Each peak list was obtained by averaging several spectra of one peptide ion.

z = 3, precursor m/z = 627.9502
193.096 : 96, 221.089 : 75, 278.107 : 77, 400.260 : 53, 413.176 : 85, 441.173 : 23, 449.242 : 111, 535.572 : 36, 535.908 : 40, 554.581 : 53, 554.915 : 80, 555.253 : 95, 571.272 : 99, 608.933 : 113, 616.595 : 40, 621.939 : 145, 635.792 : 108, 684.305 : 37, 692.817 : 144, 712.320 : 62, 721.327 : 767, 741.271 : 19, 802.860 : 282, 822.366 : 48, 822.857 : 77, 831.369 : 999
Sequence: GYGYGNEEDDRPEKPR (prob. 99%)
Modifications: none
Elemental formula: C79H116N24O30
Bonds covered: 9 of 15
Residues whose order the peaks leave open: E8-D9, D10-E13, K14-R16
Interpreted peaks:
a2: 193.096
b2: 221.089
b3: 278.107
y3: 400.260
a4: 413.176
b4: 441.173
y7^2+: 449.242
y13^3+: 535.572
y13^3+ 13C: 535.908
y14^3+: 554.581
y14^3+ 13C: 554.915
y14^3+ 13C2: 555.253
y9^2+: 571.272
y15^3+: 608.933
p-18^3+: 621.939
y10^2+: 635.792
y11-17^2+: 684.305
y11^2+: 692.817
y12-18^2+: 712.320
y12^2+: 721.327
b7: 741.271
y13^2+: 802.860
y14-18^2+: 822.366
y14-17^2+: 822.857
y14^2+: 831.369

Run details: The sample under study is from Zea mays. Peptides were fragmented with CID.